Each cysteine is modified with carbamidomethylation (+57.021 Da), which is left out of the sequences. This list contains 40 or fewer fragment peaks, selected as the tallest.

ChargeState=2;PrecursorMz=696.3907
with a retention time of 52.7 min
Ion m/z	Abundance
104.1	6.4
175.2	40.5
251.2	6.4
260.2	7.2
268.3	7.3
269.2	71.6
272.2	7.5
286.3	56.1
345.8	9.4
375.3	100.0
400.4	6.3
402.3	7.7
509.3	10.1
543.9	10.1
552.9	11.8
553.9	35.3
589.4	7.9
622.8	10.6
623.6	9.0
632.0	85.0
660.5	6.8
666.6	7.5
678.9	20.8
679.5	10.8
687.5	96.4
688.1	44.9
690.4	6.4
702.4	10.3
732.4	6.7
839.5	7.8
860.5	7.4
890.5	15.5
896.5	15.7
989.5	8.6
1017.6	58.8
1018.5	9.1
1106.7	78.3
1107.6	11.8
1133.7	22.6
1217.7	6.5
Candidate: ERPIGHLVDSLR (99%)
PTMs: none; Molecular formula: C60H102N20O18; Intensity explained: 80%; Bonds covered: 9 of 11; Precursor neutral mass: 1390.767 Da; Residues the ladder does not order: P3-I4, V8-D9
Peak assignments: 175.2 is y1 | 268.3 is b2-H2O | 269.2 is b2-NH3 | 286.3 is b2 | 345.8 is b6²⁺ | 375.3 is y3 | 402.3 is b7²⁺ | 509.3 is b9²⁺ | 543.9 is b10-H2O²⁺ | 552.9 is b10²⁺ | 553.9 is y10²⁺ | 589.4 is y5 | 632.0 is y11²⁺ | 687.5 is parent-H2O²⁺ | 690.4 is b6 | 702.4 is y6 | 839.5 is y7 | 896.5 is y8 | 989.5 is a9 | 1017.6 is b9 | 1018.5 is b9 iso1 | 1106.7 is y10 | 1107.6 is y10 iso1 | 1217.7 is b11

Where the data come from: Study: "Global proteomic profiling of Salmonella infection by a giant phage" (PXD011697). Sample details: organism: Salmonella enterica serovar Typhimurium; material: cells; medium: M9CA medium with glucose. Digestion was done with trypsin. Analysis was carried out on Orbitrap Fusion Lumos. Low-resolution MS/MS; allow 0.5 m/z on fragment masses.